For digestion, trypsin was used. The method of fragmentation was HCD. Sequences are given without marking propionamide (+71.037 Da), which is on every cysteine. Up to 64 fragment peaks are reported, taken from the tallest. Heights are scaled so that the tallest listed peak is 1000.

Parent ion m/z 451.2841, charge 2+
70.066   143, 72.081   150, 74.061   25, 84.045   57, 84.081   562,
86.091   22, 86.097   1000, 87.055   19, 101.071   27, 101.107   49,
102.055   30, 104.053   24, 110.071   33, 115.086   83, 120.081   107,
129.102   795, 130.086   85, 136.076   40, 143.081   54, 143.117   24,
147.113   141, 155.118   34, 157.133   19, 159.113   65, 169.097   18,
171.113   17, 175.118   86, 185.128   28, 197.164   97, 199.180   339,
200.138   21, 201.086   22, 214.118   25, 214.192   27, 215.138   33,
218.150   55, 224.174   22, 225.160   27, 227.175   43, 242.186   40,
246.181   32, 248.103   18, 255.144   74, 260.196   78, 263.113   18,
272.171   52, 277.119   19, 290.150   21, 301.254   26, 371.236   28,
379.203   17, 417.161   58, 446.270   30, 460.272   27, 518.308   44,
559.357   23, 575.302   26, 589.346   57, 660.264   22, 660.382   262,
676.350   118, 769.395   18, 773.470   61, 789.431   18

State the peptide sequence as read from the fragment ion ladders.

The precursor appears at m/z 451.2841 with charge 2+; its neutral mass is 900.554 Da.

y series, C-terminal end first, starting from the mass of water plus a proton (19.018):
y1 175.118: +156.100 = R
y2 272.171: +97.053 = P
y3 371.236: +99.065 = V
y4 518.308: +147.072 = F
y5 589.346: +71.038 = A
y6 660.382: +71.036 = A
y7 773.470: +113.088 = L/I
Intact peptide (MH+) less the final y ion: 128.09 = K

The assignment is KIAAFVPR, and calculation gives its mass as 900.555 Da. The ladders do not distinguish L from I.

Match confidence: confident, 99%
Peak identities: 175.12 = y1, 272.17 = y2, 371.24 = y3, 518.31 = y4, 589.35 = y5, 660.38 = y6, 773.47 = y7, 242.19 = b2, 255.14 = y2-NH3, 224.17 = b2-H2O, 225.16 = b2-NH3, 101.11 = a1, 214.19 = a2, 290.15 = int AAF, 70.07 = imm P, 72.08 = imm V, 84.08 = imm K-NH3, 86.10 = imm L/I, 120.08 = imm F